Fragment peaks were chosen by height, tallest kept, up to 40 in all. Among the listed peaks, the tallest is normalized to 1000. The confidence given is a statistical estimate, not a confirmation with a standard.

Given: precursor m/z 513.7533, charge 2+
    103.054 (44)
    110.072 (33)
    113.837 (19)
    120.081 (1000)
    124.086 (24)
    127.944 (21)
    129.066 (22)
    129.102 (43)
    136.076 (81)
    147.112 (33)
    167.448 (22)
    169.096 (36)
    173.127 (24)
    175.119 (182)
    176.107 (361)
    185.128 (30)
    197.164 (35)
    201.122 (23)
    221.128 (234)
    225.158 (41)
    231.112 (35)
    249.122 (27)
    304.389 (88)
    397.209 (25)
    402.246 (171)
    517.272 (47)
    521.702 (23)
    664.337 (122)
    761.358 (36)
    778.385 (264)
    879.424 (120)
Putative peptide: FTNFDQVR 99%
Mods: none; Monoisotopic mass: 1025.4930 Da; Precursor mass error: -1.0 ppm; Cleavages seen: 6 of 7; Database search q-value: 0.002
Fragment annotation: 120.081 immonium F | 778.385 y6 | 221.128 a2 | 175.119 y1 | 402.246 y3 | 664.337 y5 | 879.424 y7 | 517.272 y4 | 761.358 y6-NH3 | 231.112 b2-H2O | 249.122 b2

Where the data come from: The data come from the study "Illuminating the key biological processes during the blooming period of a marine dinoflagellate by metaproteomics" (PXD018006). Sample origin: Prorocentrum donghaiense. The sample: material: cells (field phytoplankton); setting: coastal sea, dinoflagellate bloom area; extract: tryptic peptides, high-pH reversed-phase fraction. Proteins were cut into peptides with trypsin. The spectra come from Q Exactive HF, and fragmentation was by HCD.